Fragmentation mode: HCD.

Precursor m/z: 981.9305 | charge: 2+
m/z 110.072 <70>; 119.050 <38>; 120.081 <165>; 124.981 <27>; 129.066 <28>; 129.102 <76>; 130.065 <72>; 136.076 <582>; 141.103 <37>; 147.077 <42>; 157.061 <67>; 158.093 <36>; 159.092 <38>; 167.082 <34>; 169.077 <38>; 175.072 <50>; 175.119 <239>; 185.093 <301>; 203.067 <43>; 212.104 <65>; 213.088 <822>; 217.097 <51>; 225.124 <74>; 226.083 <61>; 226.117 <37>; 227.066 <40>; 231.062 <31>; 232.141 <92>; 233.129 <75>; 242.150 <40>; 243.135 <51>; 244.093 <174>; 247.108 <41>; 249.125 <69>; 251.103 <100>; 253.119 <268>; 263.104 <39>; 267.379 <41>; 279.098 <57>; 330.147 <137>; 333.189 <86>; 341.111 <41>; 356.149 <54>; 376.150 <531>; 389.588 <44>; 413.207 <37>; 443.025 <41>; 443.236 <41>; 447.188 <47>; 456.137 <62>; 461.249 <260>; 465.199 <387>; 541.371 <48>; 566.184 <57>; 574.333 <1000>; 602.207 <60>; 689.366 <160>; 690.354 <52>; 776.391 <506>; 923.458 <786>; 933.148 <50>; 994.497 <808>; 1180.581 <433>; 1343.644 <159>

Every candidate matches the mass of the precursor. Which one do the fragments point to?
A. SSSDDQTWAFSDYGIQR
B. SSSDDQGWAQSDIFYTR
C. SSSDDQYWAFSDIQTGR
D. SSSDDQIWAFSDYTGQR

SSSDDQYWAFSDIQTGR, labeled C. b and y ions matched to peaks: 3 for A, 3 for B, 12 for C and 4 for D.

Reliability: firm, 99%
Interpreted peaks:
120.081	imm(F)
136.076	imm(Y)
147.077	a2+
157.061	b2-H2O+
158.093	y1-NH3+
159.092	imm(W)
175.072	b2+
175.119	y1+
203.067	internal SD
231.062	internal DD
232.141	y2+
242.150	internal IQ
244.093	b3-H2O+
333.189	y3+
443.236	y4-H2O+
461.249	y4+
574.333	y5+
602.207	b6-H2O+
689.366	y6+
776.391	y7+
923.458	y8+
994.497	y9+
1180.581	y10+
1343.644	y11+